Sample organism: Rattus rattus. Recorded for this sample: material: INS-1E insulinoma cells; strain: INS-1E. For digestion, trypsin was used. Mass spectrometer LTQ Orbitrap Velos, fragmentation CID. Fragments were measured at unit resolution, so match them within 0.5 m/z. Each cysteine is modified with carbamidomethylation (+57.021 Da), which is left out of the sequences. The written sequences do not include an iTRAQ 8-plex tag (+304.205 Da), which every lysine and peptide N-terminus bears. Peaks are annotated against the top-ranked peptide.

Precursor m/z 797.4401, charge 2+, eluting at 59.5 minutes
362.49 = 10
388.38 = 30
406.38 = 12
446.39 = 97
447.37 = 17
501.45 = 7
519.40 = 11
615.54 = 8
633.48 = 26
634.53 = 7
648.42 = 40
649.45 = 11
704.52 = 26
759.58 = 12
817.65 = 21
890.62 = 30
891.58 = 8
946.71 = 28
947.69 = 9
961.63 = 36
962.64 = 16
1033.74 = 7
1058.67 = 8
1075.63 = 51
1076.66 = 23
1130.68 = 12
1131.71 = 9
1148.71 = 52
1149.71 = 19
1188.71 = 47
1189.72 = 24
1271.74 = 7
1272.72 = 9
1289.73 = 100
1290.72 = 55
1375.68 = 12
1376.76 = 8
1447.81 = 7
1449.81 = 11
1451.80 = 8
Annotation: 406.38 is b1; 446.39 is y4; 447.37 is y4 isotope; 501.45 is b2-18; 519.40 is b2; 615.54 is b3-18; 633.48 is b3; 634.53 is b3 isotope; 648.42 is y6; 649.45 is y6 isotope; 704.52 is b4; 817.65 is b5; 890.62 is y8; 891.58 is y8 isotope; 946.71 is b6; 947.69 is b6 isotope; 961.63 is y9; 962.64 is y9 isotope; 1033.74 is b7; 1058.67 is y10-17; 1075.63 is y10; 1076.66 is y10 isotope; 1130.68 is b8-18; 1148.71 is b8; 1149.71 is b8 isotope; 1188.71 is y11; 1189.72 is y11 isotope
Best match: TLNALESDSLAR - very strong, 99%
Error: -1.3 ppm